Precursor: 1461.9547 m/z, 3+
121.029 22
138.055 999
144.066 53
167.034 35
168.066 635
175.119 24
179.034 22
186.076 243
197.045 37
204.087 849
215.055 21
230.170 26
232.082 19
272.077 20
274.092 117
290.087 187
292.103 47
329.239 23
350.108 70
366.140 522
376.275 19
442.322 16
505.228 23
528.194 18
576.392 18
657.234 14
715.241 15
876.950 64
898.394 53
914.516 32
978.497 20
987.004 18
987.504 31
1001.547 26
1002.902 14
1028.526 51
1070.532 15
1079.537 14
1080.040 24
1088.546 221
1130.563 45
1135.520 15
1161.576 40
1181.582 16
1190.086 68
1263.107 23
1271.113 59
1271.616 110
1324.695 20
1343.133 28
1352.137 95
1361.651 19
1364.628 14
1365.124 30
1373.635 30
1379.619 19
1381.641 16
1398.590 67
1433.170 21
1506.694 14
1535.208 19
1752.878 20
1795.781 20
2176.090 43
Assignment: (+229.16)-VLTNQESPYQNHTGR, glycosylated (about 2409 Da of glycan, composition uncertain), taking the precursor as the M+2 isotope peak
Match probability: 0.90
Measured neutral mass: 4382.842 Da
Assigned peaks:
121.029 22 none
138.055 999 HexNAc fragment
144.066 53 HexNAc fragment
167.034 35 none
168.066 635 HexNAc-2H2O
175.119 24 y1
179.034 22 none
186.076 243 HexNAc-H2O
197.045 37 none
204.087 849 HexNAc
215.055 21 none
230.170 26 whole tag
232.082 19 none
272.077 20 none
274.092 117 NeuAc-H2O
290.087 187 none
292.103 47 NeuAc
329.239 23 b1
350.108 70 none
366.140 522 HexHexNAc
376.275 19 none
442.322 16 b2
505.228 23 none
528.194 18 Hex2HexNAc
576.392 18 none
657.234 14 HexHexNAcNeuAc
715.241 15 none
876.950 64 none
898.394 53 none
914.516 32 b6
978.497 20 none
987.004 18 Y0^2+
987.504 31 Y0^2+ isotope
1001.547 26 b7
1002.902 14 none
1028.526 51 none
1070.532 15 none
1079.537 14 none
1080.040 24 none
1088.546 221 Y1^2+
1130.563 45 none
1135.520 15 none
1161.576 40 Y1+Fuc^2+
1181.582 16 none
1190.086 68 Y2^2+
1263.107 23 Y2+Fuc^2+
1271.113 59 Y3^2+
1271.616 110 Y3^2+ isotope
1324.695 20 none
1343.133 28 none
1352.137 95 Y4^2+
1361.651 19 none
1364.628 14 none
1365.124 30 none
1373.635 30 none
1379.619 19 none
1381.641 16 none
1398.590 67 none
1433.170 21 Y5^2+
1506.694 14 none
1535.208 19 none
1752.878 20 none
1795.781 20 none
2176.090 43 Y1

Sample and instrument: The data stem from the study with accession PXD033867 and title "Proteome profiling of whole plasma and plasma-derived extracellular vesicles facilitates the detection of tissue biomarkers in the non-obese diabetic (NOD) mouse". The origin of the sample is Mus musculus. Plasma depleted of albumin, transferrin and IgG, TMT 10-plex labelled, peptides fractionated by HiRIEF (IPG 3-10), then LC-MS/MS on Q Exactive HF. Recorded for this sample: strain: NOD; fraction: HiRIEF fraction 02. The protein sample was treated with trypsin for digestion. Instrument and fragmentation method: Q Exactive HF, HCD.